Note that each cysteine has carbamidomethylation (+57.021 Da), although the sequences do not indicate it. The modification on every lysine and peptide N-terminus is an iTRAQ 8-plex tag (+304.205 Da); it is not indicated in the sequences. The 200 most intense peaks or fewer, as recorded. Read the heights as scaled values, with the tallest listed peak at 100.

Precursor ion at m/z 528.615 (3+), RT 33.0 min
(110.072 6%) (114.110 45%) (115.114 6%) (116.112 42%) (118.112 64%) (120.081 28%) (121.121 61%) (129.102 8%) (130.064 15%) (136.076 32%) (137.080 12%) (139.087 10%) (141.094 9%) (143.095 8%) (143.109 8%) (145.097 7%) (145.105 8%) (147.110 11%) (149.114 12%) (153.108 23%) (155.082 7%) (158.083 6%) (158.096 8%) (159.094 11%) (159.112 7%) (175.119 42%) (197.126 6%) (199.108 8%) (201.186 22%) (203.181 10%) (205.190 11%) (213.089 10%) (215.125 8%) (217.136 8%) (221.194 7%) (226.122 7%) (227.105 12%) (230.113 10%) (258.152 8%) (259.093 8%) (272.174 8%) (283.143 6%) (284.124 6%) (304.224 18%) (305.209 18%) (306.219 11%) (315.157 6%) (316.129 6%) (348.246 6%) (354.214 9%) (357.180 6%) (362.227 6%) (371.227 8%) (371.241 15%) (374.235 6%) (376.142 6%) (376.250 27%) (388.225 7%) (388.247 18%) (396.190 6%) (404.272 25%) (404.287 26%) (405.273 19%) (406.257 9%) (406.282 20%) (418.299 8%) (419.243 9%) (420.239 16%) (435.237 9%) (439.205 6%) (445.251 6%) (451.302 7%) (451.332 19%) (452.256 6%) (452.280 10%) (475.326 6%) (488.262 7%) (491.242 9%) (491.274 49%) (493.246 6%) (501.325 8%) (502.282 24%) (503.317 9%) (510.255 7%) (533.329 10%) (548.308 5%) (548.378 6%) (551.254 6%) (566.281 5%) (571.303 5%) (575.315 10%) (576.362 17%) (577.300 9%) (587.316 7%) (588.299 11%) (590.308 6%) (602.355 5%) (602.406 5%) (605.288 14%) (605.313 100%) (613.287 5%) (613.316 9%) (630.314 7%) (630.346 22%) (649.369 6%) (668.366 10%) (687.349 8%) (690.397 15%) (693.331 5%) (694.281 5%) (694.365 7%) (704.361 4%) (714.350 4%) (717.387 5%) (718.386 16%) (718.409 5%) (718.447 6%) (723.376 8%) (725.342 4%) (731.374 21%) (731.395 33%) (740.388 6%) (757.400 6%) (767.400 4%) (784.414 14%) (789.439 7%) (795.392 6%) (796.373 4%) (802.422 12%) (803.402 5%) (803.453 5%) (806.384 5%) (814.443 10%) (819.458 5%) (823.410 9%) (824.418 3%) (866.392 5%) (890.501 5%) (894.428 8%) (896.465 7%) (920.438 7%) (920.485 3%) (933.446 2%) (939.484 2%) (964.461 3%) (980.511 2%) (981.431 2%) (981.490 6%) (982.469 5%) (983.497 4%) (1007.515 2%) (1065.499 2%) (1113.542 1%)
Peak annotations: 114.11 is reporter | 115.11 is reporter | 116.11 is reporter | 118.11 is reporter | 121.12 is reporter | 175.12 is y1 | 376.25 is b1 | 419.24 is y3 | 491.27 is b2 | 502.28 is y4-CH4SO | 566.28 is y4 | 587.32 is b3-H2O | 588.30 is b3-NH3 | 605.31 is b3 | 718.41 is b4 | 789.44 is b5 | 795.39 is y6 | 802.42 is y7-CH4SO | 890.50 is b6
Top candidate: ADNLATQM(ox)LMR
ID confidence: likely
Also possible: ADNLATQMLM(ox)R [long shot]
The site of the modification is ambiguous.
Observed mass: 1582.823 Da

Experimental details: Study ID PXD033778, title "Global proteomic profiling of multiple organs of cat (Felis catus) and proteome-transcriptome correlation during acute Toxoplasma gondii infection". Derived from Felis catus. Sample conditions: time: 7 days post-infection. The proteins underwent trypsin digestion. Mass spectrometer used: TripleTOF 5600.